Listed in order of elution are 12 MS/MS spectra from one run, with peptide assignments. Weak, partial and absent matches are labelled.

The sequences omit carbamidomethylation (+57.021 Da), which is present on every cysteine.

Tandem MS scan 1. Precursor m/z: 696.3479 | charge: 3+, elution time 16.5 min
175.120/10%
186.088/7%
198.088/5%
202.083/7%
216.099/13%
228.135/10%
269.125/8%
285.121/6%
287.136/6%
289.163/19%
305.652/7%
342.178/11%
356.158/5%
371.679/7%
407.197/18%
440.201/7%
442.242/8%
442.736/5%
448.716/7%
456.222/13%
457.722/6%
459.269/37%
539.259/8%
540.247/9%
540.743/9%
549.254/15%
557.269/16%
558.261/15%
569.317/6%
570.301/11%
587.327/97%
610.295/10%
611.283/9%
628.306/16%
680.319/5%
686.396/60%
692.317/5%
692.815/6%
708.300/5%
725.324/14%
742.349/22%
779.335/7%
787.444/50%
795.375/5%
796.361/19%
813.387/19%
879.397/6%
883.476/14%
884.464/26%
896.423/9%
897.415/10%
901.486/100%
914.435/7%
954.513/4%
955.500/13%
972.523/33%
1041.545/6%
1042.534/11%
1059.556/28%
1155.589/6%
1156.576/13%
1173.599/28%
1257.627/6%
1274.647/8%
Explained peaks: 175.120 -> y1 +R | 289.163 -> y2 +N | 459.269 -> y3 +K(+42.01) | 587.327 -> y4 +Q | 686.396 -> y5 +V | 787.444 -> y6 +T | 901.486 -> y7 +N | 972.523 -> y8 +A | 1059.556 -> y9 +S | 1173.599 -> y10 +N | 1274.647 -> y11 +T | 228.135 -> b2 +(+42.01)-KG | 342.178 -> b3 +N | 456.222 -> b4 +N | 557.269 -> b5 +T | 628.306 -> b6 +A | 742.349 -> b7 +N | 371.679 -> b7^2+ | 813.387 -> b8 +A | 407.197 -> b8^2+ | 914.435 -> b9 +T | 457.722 -> b9^2+ | 558.261 -> b11^2+ +NS | 442.242 -> y3-17 | 569.317 -> y4-18 | 570.301 -> y4-17 | 883.476 -> y7-18 | 884.464 -> y7-17 | 442.736 -> y7-17^2+ | 954.513 -> y8-18 | 955.500 -> y8-17 | 1041.545 -> y9-18 | 1042.534 -> y9-17 | 1155.589 -> y10-18 | 1156.576 -> y10-17 | 1257.627 -> y11-17 | 539.259 -> b5-18 | 540.247 -> b5-17 | 610.295 -> b6-18 | 611.283 -> b6-17 | 305.652 -> b6-18^2+ | 725.324 -> b7-17 | 795.375 -> b8-18 | 796.361 -> b8-17 | 896.423 -> b9-18 | 897.415 -> b9-17 | 448.716 -> b9-18^2+ | 549.254 -> b11-18^2+ | 692.317 -> b14-18^2+ | 692.815 -> b14-17^2+ | 186.088 -> AN internal | 198.088 -> NT-18 internal | 202.083 -> NS internal | 216.099 -> NT internal | 269.125 -> NTA-18 internal | 287.136 -> NTA internal
Putative IDs:
  (+42.01)-KGNNTANATNSANTVQK(+42.01)NR (confidence 0.85)
PTMs: acetylation on the N-terminus and acetylation on K17
Precursor mass error: +3.2 ppm

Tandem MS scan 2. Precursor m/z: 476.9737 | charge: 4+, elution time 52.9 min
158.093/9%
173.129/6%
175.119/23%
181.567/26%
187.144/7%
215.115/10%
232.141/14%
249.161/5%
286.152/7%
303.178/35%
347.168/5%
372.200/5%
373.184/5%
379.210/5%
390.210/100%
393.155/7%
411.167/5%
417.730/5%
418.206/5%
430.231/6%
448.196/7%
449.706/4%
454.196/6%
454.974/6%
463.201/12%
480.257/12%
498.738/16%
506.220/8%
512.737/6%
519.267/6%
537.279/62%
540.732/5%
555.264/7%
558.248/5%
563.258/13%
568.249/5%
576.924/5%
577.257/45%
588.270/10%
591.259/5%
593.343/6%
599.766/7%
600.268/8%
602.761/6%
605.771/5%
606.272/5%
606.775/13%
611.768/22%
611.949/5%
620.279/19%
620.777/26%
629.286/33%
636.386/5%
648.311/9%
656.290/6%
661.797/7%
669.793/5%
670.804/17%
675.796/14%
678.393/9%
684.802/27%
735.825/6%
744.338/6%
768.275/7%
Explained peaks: 175.119 -> y1 +R | 232.141 -> y2 +G | 303.178 -> y3 +A | 390.210 -> y4 +S | 537.279 -> y5 +F | 588.270 -> y16^3+ | 611.949 -> y17^3+ +A | 463.201 -> b9^2+ | 512.737 -> b10^2+ +V | 577.257 -> b11^2+ +E | 620.777 -> b12^2+ +S | 684.802 -> b13^2+ +Q | 158.093 -> y1-17 | 215.115 -> y2-17 | 286.152 -> y3-17 | 372.200 -> y4-18 | 373.184 -> y4-17 | 519.267 -> y5-18 | 648.311 -> y6-17 | 454.196 -> b9-18^2+ | 568.249 -> b11-18^2+ | 611.768 -> b12-18^2+ | 675.796 -> b13-18^2+
Putative IDs:
  AASAKIES(+79.97)SVESQFSAGR (confidence 0.35)
  AAS(+79.97)AKIESSVESQFSAGR (confidence 0.25)
  AASAKIESS(+79.97)VESQFSAGR (confidence 0.20)

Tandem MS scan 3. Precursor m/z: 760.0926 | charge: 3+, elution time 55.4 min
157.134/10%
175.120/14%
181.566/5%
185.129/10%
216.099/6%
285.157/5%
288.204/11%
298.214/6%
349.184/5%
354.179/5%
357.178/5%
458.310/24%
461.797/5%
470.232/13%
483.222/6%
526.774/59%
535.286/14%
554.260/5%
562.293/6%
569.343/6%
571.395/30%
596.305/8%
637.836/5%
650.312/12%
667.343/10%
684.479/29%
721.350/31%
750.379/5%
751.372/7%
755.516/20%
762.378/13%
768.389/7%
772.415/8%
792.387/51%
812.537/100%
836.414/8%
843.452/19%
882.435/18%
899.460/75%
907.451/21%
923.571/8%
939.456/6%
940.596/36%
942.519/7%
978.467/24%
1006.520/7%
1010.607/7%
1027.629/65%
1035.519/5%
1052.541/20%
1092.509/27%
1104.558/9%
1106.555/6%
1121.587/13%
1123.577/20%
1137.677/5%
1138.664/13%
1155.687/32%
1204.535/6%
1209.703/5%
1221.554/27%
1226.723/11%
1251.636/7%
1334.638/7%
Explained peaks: 175.120 -> y1 +R | 288.204 -> y2 +I | 458.310 -> y3 +K(+42.01) | 571.395 -> y4 +L | 684.479 -> y5 +L | 755.516 -> y6 +A | 812.537 -> y7 +G | 940.596 -> y8 +Q | 1027.629 -> y9 +S | 1155.687 -> y10 +Q | 1226.723 -> y11 +A | 596.305 -> b5 | 667.343 -> b6 +A | 768.389 -> b7 +T | 882.435 -> b8 +N | 1052.541 -> b9 +K(+42.01) | 526.774 -> b9^2+ | 1123.577 -> b10 +A | 562.293 -> b10^2+ | 1251.636 -> b11 +Q | 762.378 -> b14^2+ +SQG | 923.571 -> y8-17 | 1010.607 -> y9-17 | 1137.677 -> y10-18 | 1138.664 -> y10-17 | 569.343 -> y10-18^2+ | 1209.703 -> y11-17 | 650.312 -> b6-17 | 750.379 -> b7-18 | 751.372 -> b7-17 | 1035.519 -> b9-17 | 1106.555 -> b10-17 | 157.134 -> AL-28 internal | 185.129 -> AL internal | 216.099 -> TN internal | 285.157 -> NK(+42.01) internal | 298.214 -> ALL internal | 354.179 -> PQQ internal | 483.222 -> PQQE internal | 554.260 -> PQQEA internal
Putative IDs:
  IPQQEATNK(+42.01)AQSQGALLK(+42.01)IR (confidence 0.90)
PTMs: acetylation on K9 and acetylation on K18
Precursor mass error: +5.2 ppm

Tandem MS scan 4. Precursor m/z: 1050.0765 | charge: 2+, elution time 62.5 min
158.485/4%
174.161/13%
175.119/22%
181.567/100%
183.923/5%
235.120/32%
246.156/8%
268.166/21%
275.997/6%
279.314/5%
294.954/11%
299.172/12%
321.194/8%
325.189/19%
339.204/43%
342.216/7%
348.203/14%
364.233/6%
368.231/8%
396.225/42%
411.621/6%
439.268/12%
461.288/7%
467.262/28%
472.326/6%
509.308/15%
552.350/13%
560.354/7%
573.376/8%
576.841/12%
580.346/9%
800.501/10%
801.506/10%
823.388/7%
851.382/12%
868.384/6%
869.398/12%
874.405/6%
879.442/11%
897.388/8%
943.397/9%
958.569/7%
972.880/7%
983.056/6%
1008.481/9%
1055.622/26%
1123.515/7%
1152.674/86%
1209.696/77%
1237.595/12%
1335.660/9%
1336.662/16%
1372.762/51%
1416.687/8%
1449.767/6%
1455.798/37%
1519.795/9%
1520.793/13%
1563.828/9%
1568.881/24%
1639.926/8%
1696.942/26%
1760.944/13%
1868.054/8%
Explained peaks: 175.119 -> y1 +R | 246.156 -> y2 +A | 472.326 -> y4 +LL | 573.376 -> y5 +T | 800.501 -> y7 +GK(+42.01) | 958.569 -> y9 +GT | 1055.622 -> y10 +P | 1152.674 -> y11 +P | 576.841 -> y11^2+ | 1209.696 -> y12 +G | 1372.762 -> y13 +Y | 1519.795 -> y14 +M(+15.99) | 1760.944 -> y17 +GAL | 339.204 -> b3 +APK(+42.01) | 396.225 -> b4 +G | 467.262 -> b5 +A | 580.346 -> b6 +L | 342.216 -> y3-17 | 1455.798 -> y14-64 | 1568.881 -> y15-64 | 1639.926 -> y16-64 | 1696.942 -> y17-64 | 321.194 -> b3-18 | 1563.828 -> b16-64 | 368.231 -> a4 | 439.268 -> a5 | 552.350 -> a6 | 268.166 -> PK(+42.01) internal | 299.172 -> K(+42.01)GA internal | 325.189 -> PK(+42.01)G internal | 509.308 -> PK(+42.01)GAL internal | 801.506 -> y7 isotope | 1520.793 -> y14 isotope
Putative IDs:
  APK(+42.01)GALM(+15.99)YGPPGTGK(+42.01)TLLAR (confidence 0.90)
PTMs: acetylation on K3, oxidation on M7 and acetylation on K15
Precursor mass error: +6.6 ppm

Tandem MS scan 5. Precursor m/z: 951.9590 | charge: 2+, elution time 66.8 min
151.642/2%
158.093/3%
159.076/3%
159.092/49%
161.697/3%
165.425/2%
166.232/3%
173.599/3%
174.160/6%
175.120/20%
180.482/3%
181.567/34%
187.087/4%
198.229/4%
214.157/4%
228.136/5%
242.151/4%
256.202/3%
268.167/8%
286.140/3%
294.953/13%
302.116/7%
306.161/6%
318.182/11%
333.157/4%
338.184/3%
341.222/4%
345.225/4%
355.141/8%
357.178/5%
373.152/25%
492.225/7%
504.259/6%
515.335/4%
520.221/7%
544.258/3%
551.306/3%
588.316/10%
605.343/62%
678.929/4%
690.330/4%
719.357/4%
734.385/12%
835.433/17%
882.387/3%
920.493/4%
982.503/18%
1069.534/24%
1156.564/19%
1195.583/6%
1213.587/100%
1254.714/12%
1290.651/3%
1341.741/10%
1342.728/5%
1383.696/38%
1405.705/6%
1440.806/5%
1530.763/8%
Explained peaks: 175.120 -> y1 +R | 338.184 -> y2 +Y | 605.343 -> y4 +PK(+42.01) | 734.385 -> y5 +E | 835.433 -> y6 +T | 982.503 -> y7 +F | 1069.534 -> y8 +S | 1156.564 -> y9 +S | 1213.587 -> y10 +G | 1383.696 -> y11 +K(+42.01) | 1530.763 -> y12 +F | 373.152 -> b3 +ADW | 520.221 -> b4 +F | 690.330 -> b5 +K(+42.01) | 158.093 -> y1-17 | 588.316 -> y4-17 | 1195.583 -> y10-18 | 355.141 -> b3-18 | 159.076 -> a2 | 492.225 -> a4 | 228.136 -> K(+42.01)G internal | 268.167 -> PK(+42.01) internal | 302.116 -> DW internal | 318.182 -> FK(+42.01) internal | 504.259 -> WFK(+42.01) internal | 159.092 -> immonium W
Putative IDs:
  ADWFK(+42.01)GSSFTEPK(+42.01)YR (confidence 0.90)
PTMs: acetylation on K5 and acetylation on K13
Precursor mass error: +4.5 ppm

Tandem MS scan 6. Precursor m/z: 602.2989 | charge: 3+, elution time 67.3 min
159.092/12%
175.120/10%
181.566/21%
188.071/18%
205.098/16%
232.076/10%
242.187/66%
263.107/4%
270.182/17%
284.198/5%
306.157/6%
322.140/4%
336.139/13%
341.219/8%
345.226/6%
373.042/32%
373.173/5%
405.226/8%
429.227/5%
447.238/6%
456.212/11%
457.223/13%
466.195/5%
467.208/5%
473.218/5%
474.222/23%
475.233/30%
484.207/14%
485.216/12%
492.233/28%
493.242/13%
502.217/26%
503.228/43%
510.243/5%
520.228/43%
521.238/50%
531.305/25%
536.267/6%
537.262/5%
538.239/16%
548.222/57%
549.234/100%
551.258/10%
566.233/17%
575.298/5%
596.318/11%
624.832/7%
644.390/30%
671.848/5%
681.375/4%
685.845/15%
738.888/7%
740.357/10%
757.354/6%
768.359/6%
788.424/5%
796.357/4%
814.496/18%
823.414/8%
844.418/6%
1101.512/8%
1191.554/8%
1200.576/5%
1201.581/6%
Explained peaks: 205.098 -> y1 +W | 336.139 -> y2 +M | 740.357 -> y6 | 1191.554 -> y10 | 768.359 -> y13^2+ +ACI | 270.182 -> b2 +K(+42.01)V | 341.219 -> b3 +A | 685.845 -> b12^2+ | 596.318 -> b5-18 | 242.187 -> a2 | 159.092 -> immonium W
Putative IDs:
  K(+42.01)VACIGAWHPAHVMW (confidence 0.90)
PTMs: acetylation on K1
Precursor mass error: +2.6 ppm

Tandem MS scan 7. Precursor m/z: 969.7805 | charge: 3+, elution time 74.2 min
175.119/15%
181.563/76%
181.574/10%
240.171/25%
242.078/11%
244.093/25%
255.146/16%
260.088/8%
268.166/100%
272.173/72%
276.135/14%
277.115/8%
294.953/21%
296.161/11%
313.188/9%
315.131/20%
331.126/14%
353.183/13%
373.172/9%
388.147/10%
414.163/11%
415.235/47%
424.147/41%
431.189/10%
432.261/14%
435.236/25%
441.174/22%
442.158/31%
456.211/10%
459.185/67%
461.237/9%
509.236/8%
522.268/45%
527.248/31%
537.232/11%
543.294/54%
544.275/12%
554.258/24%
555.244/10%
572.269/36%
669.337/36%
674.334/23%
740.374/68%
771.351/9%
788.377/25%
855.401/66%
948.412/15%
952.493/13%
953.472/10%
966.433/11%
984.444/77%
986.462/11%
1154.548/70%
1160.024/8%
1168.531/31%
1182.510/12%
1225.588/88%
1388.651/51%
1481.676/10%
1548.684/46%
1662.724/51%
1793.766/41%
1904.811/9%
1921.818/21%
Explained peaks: 175.119 -> y1 +R | 272.173 -> y2 +P | 435.236 -> y3 +Y | 522.268 -> y4 +S | 669.337 -> y5 +F | 740.374 -> y6 +A | 855.401 -> y7 +D | 984.444 -> y8 +E | 1154.548 -> y9 +K(+42.01) | 1225.588 -> y10 +A | 1388.651 -> y11 +Y | 1548.684 -> y12 +C | 1662.724 -> y13 +N | 1793.766 -> y14 +M | 1921.818 -> y15 +Q | 1168.531 -> y18^2+ +PK(+42.01)F | 260.088 -> b3 +GSD | 388.147 -> b4 +Q | 459.185 -> b5 +A | 572.269 -> b6 +I | 255.146 -> y2-17 | 966.433 -> y8-18 | 1904.811 -> y15-17 | 1160.024 -> y18-17^2+ | 242.078 -> b3-18 | 441.174 -> b5-18 | 442.158 -> b5-17 | 554.258 -> b6-18 | 555.244 -> b6-17 | 431.189 -> a5 | 544.275 -> a6 | 240.171 -> PK(+42.01)-28 internal | 244.093 -> DQ internal | 268.166 -> PK(+42.01) internal | 276.135 -> FQ internal | 313.188 -> QAI internal | 315.131 -> DQA internal | 331.126 -> SDQ internal | 415.235 -> PK(+42.01)F internal | 543.294 -> PK(+42.01)FQ internal | 674.334 -> PK(+42.01)FQM internal | 788.377 -> PK(+42.01)FQMN internal
Putative IDs:
  GSDQAIPK(+42.01)FQMNCYAK(+42.01)EDAFSYPR (confidence 0.90)
PTMs: acetylation on K8 and acetylation on K16
Precursor mass error: +6.6 ppm

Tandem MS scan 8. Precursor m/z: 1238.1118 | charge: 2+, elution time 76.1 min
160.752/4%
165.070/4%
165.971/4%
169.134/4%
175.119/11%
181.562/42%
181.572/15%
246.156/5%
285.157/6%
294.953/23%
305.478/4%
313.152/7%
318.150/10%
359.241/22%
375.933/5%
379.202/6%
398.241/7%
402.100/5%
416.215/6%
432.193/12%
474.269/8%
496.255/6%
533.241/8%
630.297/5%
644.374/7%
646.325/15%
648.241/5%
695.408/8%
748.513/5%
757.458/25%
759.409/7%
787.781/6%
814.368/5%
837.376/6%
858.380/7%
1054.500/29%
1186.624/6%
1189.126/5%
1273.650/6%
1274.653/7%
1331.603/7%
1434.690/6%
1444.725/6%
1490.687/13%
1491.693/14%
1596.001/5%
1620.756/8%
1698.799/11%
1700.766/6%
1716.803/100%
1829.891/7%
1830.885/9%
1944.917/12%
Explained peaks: 175.119 -> y1 +R | 246.156 -> y2 +A | 359.241 -> y3 +L | 474.269 -> y4 +D | 644.374 -> y5 +K(+42.01) | 757.458 -> y6 +L | 1186.624 -> y9 +WQD | 1273.650 -> y10 +S | 1716.803 -> y14 | 1829.891 -> y15 +L | 646.325 -> b5 | 759.409 -> b6 +L | 1698.799 -> y14-18 | 695.408 -> b6-64 | 285.157 -> K(+42.01)N internal | 318.150 -> M(+15.99)K(+42.01) internal | 398.241 -> K(+42.01)NL internal | 432.193 -> M(+15.99)K(+42.01)N internal | 533.241 -> TM(+15.99)K(+42.01)N internal | 1274.653 -> y10 isotope | 1830.885 -> y15 isotope
Putative IDs:
  ITM(+15.99)K(+42.01)NLPEGCSWQDLK(+42.01)DLAR (confidence 0.85)
PTMs: oxidation on M3, acetylation on K4 and acetylation on K16
Precursor mass error: +6.3 ppm

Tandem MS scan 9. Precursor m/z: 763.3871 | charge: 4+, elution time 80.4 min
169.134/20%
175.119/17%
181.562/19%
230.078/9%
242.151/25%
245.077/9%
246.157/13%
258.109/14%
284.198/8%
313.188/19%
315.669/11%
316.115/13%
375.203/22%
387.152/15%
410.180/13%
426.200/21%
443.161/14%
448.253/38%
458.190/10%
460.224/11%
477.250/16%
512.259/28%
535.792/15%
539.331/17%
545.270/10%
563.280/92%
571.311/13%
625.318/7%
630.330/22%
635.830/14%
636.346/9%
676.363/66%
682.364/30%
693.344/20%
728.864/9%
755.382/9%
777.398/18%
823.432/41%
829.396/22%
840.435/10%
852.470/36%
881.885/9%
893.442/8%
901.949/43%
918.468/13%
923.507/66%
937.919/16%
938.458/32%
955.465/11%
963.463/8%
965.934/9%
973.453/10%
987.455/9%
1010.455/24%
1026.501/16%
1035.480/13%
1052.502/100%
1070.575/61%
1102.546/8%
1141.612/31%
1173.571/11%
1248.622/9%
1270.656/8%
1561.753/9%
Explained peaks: 175.119 -> y1 +R | 448.253 -> y4 +TAT | 563.280 -> y5 +D | 676.363 -> y6 +I | 823.432 -> y7 +F | 938.458 -> y8 +D | 1052.502 -> y9 +N | 1248.622 -> y11 +PV | 829.396 -> y15^2+ | 242.151 -> b2 +AK(+42.01) | 313.188 -> b3 +A | 460.224 -> b4 +M(+15.99) | 630.330 -> b5 +K(+42.01) | 315.669 -> b5^2+ | 777.398 -> b6 +F | 963.463 -> b8 +AD | 901.949 -> b16^2+ | 545.270 -> y5-18 | 1035.480 -> y9-17 | 893.442 -> b16-17^2+ | 230.078 -> ND internal | 410.180 -> HSGQ internal | 426.200 -> PVND internal
Putative IDs:
  AK(+42.01)AM(+15.99)K(+42.01)FADGFLIHSGQPVNDFIDTATR (confidence 0.75)
  (+42.01)-AKAM(+15.99)K(+42.01)FADGFLIHSGQPVNDFIDTATR (confidence 0.10)

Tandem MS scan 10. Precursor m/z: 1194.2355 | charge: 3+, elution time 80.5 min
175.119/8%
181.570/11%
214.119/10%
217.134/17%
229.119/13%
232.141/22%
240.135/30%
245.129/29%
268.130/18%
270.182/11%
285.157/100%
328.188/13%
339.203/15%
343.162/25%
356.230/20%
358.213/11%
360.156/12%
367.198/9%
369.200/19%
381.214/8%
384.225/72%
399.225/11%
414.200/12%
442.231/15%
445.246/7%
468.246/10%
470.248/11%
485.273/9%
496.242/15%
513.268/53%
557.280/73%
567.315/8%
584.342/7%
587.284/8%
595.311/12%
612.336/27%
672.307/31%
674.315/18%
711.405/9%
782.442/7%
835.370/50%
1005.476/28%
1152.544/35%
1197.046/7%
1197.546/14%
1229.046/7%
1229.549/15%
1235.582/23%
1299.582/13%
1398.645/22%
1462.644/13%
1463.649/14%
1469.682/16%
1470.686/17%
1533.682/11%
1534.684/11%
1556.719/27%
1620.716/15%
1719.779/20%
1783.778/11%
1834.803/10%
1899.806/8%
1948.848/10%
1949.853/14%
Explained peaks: 175.119 -> y1 +R | 232.141 -> y2 +G | 369.200 -> y3 +H | 470.248 -> y4 +T | 557.280 -> y5 +S | 672.307 -> y6 +D | 835.370 -> y7 +Y | 1005.476 -> y8 +K(+42.01) | 1152.544 -> y9 +F | 1299.582 -> y10 +M(+15.99) | 1462.644 -> y11 +Y | 1533.682 -> y12 +A | 1620.716 -> y13 +S | 1783.778 -> y14 +Y | 1229.046 -> y20^2+ | 285.157 -> b2 +K(+42.01)N | 384.225 -> b3 +V | 513.268 -> b4 +E | 612.336 -> b5 +V | 711.405 -> b6 +V | 782.442 -> b7 +A | 1235.582 -> y10-64 | 1398.645 -> y11-64 | 1469.682 -> y12-64 | 1556.719 -> y13-64 | 1719.779 -> y14-64 | 1834.803 -> y15-64 | 1948.848 -> y16-64 | 1197.046 -> y20-64^2+ | 268.130 -> b2-17 | 367.198 -> b3-17 | 496.242 -> b4-17 | 595.311 -> b5-17 | 356.230 -> a3 | 485.273 -> a4 | 584.342 -> a5 | 214.119 -> NV internal | 217.134 -> PF-28 internal | 229.119 -> VE internal | 245.129 -> PF internal | 270.182 -> VVA internal | 328.188 -> VEV internal | 343.162 -> NVE internal | 358.213 -> PFI internal | 360.156 -> DPF internal | 399.225 -> EVVA internal | 414.200 -> ALND internal | 442.231 -> NVEV internal | 445.246 -> PFIS internal | 674.315 -> PFISND internal | 1197.546 -> y20-64^2+ isotope | 1229.549 -> y20^2+ isotope | 1463.649 -> y11 isotope | 1470.686 -> y12-64 isotope | 1534.684 -> y12 isotope | 1949.853 -> y16-64 isotope
Putative IDs:
  K(+42.01)NVEVVALNDPFISNDYSAYM(+15.99)FK(+42.01)YDSTHGR (confidence 0.90)
PTMs: acetylation on K1, oxidation on M21 and acetylation on K23
Precursor mass error: +6.4 ppm

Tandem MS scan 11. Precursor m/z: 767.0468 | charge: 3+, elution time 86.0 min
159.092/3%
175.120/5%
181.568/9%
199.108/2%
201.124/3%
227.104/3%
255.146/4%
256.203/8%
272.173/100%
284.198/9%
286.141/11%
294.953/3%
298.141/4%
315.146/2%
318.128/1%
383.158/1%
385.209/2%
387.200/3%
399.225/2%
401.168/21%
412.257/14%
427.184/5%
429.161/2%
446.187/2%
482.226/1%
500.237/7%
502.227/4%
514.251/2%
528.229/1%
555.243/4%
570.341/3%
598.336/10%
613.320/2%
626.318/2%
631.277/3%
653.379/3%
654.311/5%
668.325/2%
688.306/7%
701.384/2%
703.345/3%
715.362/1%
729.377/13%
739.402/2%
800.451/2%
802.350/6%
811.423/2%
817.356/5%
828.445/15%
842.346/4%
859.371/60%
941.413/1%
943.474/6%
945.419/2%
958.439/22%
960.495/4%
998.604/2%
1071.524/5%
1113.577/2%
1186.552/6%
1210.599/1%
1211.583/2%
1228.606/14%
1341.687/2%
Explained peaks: 175.120 -> y1 +R | 272.173 -> y2 +P | 387.200 -> y3 +D | 502.227 -> y4 +D | 688.306 -> y5 +W | 802.350 -> y6 +N | 859.371 -> y7 +G | 958.439 -> y8 +V | 1071.524 -> y9 +L | 1186.552 -> y10 +D | 284.198 -> b2 +K(+42.01)L | 412.257 -> b3 +Q | 598.336 -> b4 +W | 729.377 -> b5 +M | 828.445 -> b6 +V | 943.474 -> b7 +D | 1113.577 -> b8 +K(+42.01) | 1228.606 -> b9 +D | 1341.687 -> b10 +L | 255.146 -> y2-17 | 842.346 -> y7-17 | 941.413 -> y8-17 | 811.423 -> b6-17 | 1210.599 -> b9-18 | 1211.583 -> b9-17 | 256.203 -> a2 | 570.341 -> a4 | 701.384 -> a5 | 800.451 -> a6 | 286.141 -> DK(+42.01) internal | 315.146 -> QW internal | 318.128 -> WM internal | 385.209 -> VDK(+42.01) internal | 399.225 -> K(+42.01)DL internal | 401.168 -> DK(+42.01)D internal | 446.187 -> QWM internal | 500.237 -> VDK(+42.01)D internal | 514.251 -> DK(+42.01)DL internal | 159.092 -> immonium W
Putative IDs:
  K(+42.01)LQWMVDK(+42.01)DLVGNWDDPR (confidence 0.75)
  (+42.01)-KLQWMVDK(+42.01)DLVGNWDDPR (confidence 0.05)

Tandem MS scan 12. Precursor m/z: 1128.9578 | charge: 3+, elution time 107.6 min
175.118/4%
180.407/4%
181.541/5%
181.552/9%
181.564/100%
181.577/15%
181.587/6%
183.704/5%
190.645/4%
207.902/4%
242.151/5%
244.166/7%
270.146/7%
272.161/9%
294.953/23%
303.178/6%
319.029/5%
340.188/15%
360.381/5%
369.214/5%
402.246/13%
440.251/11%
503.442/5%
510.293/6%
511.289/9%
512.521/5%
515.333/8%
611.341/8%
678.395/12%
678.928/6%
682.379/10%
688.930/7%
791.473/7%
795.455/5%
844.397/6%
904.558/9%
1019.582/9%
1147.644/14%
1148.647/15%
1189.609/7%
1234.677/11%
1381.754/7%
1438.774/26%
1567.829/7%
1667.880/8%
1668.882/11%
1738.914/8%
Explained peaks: 175.118 -> y1 +R | 303.178 -> y2 +Q | 402.246 -> y3 +V | 515.333 -> y4 +I | 678.395 -> y5 +Y | 791.473 -> y6 +L | 904.558 -> y7 +L | 1019.582 -> y8 +D | 510.293 -> y8^2+ | 1147.644 -> y10 +GA | 1234.677 -> y11 +S | 1381.754 -> y12 +F | 1438.774 -> y13 +G | 1667.880 -> y15 +TQ | 1738.914 -> y16 +A | 272.161 -> b2 +K(+42.01)T | 369.214 -> b3 +P | 611.341 -> b5 +LE | 682.379 -> y12-18^2+ | 244.166 -> a2 | 340.188 -> PLE internal | 1148.647 -> y10 isotope | 1668.882 -> y15 isotope
Putative IDs:
  K(+42.01)TPLEPGLELTAIAK(+42.01)ATQGFSGADLLYIVQR (confidence 0.90)
PTMs: acetylation on K1 and acetylation on K15
Precursor mass error: +5.2 ppm

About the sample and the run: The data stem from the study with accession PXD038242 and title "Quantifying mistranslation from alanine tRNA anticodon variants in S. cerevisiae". Source organism: Saccharomyces cerevisiae. Sample conditions: material: cells; medium: medium lacking leucine and uracil. Proteolysis: trypsin. The measurements used Orbitrap Eclipse as the mass spectrometer and HCD for fragmentation.